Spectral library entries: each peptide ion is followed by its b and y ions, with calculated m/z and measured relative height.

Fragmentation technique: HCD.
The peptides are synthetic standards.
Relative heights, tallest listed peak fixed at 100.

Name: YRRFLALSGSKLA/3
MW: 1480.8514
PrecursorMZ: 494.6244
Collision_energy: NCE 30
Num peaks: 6
203.139 13 y2
504.293 1 b8 2+
532.804 6 b9 2+
562.320 10 y6
576.320 30 b10 2+
640.367 100 b11 2+

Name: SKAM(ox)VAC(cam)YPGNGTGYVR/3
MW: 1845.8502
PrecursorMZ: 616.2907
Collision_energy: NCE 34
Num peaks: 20
175.119 20 y1
216.134 7 b2
274.187 3 y2
302.660 3 b6 2+
382.675 3 b7 2+
434.207 3 b4
437.251 3 y3
460.733 40 y9 2+
494.272 30 y4
533.275 13 b5
542.265 7 y10 2+
595.320 17 y5
604.312 23 b6
652.341 40 y6
764.343 33 b7
766.384 30 y7
823.406 63 y8
920.458 100 y9
927.406 17 b8
1083.522 3 y10

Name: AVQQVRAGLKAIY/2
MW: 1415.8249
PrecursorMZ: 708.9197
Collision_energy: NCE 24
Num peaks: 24
171.113 6 b2
182.081 2 y1
295.165 7 y2
299.171 9 b3
366.202 1 y3
427.230 5 b4
494.297 5 y4
526.322 16 b10 2+
559.838 2 y10 2+
561.841 100 b11 2+
618.383 93 b12 2+
623.867 17 y11 2+
664.403 1 y6
673.401 2 y12 2+
682.399 6 b6
735.440 1 y7
810.458 4 b8
891.541 4 y8
923.542 17 b9
990.609 3 y9
1051.637 11 b10
1118.668 4 y10
1122.674 6 b11
1246.727 2 y11

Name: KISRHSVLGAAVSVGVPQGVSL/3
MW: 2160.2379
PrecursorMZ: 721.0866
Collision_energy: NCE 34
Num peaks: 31
110.071 12 imm H
132.102 28 y1
219.134 82 y2
242.186 3 b2
318.202 2 y3
355.209 6 b6 2+
375.224 2 y4
404.743 6 b7 2+
461.285 7 b8 2+
489.796 7 b9 2+
503.282 2 y5
525.314 32 b10 2+
560.833 68 b11 2+
600.335 45 y6
610.367 48 b12 2+
622.378 2 b5
653.883 35 b13 2+
703.417 10 b14 2+
709.410 2 b6
731.928 100 b15 2+
781.462 66 b16 2+
808.479 8 b7
829.989 3 b17 2+
894.018 3 b18 2+
921.563 5 b8
922.529 12 b19 2+
972.063 4 b20 2+
1049.621 5 b10
1120.659 4 b11
1219.727 2 b12
1561.917 3 b16

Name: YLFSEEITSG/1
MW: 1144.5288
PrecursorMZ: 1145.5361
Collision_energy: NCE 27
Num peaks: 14
264.119 6 y3
277.155 34 b2
377.203 3 y4
424.223 20 b3
506.246 4 y5
511.255 13 b4
635.288 2 y6
640.298 21 b5
722.320 3 y7
769.340 100 b6
869.389 3 y8
882.424 33 b7
983.472 19 b8
1070.504 3 b9

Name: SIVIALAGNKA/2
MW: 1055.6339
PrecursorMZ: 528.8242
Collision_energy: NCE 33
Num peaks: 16
201.123 100 b2
218.150 12 y2
287.171 2 y6 2+
300.192 60 b3
332.193 6 y3
379.232 1 y8 2+
389.214 24 y4
413.276 10 b4
460.251 31 y5
484.313 9 b5
573.336 30 y6
597.397 1 b6
644.373 59 y7
757.457 44 y8
839.499 5 b9
856.525 39 y9

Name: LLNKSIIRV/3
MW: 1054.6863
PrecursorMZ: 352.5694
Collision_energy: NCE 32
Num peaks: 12
227.175 3 b2
274.187 8 y2
341.218 1 b3
358.245 9 y6 2+
387.271 29 y3
415.266 9 y7 2+
471.808 4 y8 2+
500.355 32 y4
556.345 3 b5
587.388 100 y5
715.482 29 y6
829.525 9 y7